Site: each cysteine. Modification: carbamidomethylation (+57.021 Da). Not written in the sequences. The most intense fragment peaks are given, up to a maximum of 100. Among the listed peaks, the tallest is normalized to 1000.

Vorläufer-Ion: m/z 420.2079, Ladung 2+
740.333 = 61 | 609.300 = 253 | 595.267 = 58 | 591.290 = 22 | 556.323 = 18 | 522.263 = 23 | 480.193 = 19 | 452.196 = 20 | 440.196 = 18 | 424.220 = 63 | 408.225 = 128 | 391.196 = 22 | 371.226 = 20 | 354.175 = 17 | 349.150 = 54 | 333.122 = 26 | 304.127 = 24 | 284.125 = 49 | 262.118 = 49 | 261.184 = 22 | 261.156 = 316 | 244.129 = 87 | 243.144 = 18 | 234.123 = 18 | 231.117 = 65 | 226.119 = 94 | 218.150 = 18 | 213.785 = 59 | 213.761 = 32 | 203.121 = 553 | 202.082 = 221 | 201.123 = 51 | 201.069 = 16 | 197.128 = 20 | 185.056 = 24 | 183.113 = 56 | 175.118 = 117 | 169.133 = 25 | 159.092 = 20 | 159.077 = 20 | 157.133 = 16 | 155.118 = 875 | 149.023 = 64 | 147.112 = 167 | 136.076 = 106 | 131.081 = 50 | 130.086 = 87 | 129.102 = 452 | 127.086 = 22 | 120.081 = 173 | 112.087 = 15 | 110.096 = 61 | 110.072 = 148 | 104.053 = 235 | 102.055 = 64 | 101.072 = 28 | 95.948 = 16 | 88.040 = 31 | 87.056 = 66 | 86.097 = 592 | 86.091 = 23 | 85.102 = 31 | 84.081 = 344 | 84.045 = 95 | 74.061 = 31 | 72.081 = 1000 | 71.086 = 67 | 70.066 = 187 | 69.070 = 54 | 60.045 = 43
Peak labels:
72.081 imm(V)
203.121 a2
129.102 y1-H2O
84.081 imm(K-NH3)
261.156 y2
609.300 y5
104.053 imm(M)
202.082 internal SN
120.081 imm(F)
147.112 y1
408.225 y3
244.129 y2-NH3
130.086 y1-NH3
87.056 imm(N)
231.117 b2
740.333 y6
349.150 internal SNF
262.118 internal NF
60.045 imm(S)
333.122 internal MSN
522.263 y4
391.196 y3-NH3
591.290 y5-H2O
480.193 internal MSNF
234.123 internal NF-CO
243.144 y2-H2O
Best match: VMSNFNK 0.99
Modifications: none; Chemical formula: C36H58N10O11S; Explained intensity: 57%; Bond coverage: 6 of 6; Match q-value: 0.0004; Measured neutral mass: 838.401 Da

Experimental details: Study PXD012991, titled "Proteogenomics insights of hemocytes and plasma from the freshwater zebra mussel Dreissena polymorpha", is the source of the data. The sample was obtained from Dreissena polymorpha. The proteins were cleaved with trypsin. Spectra from Q Exactive.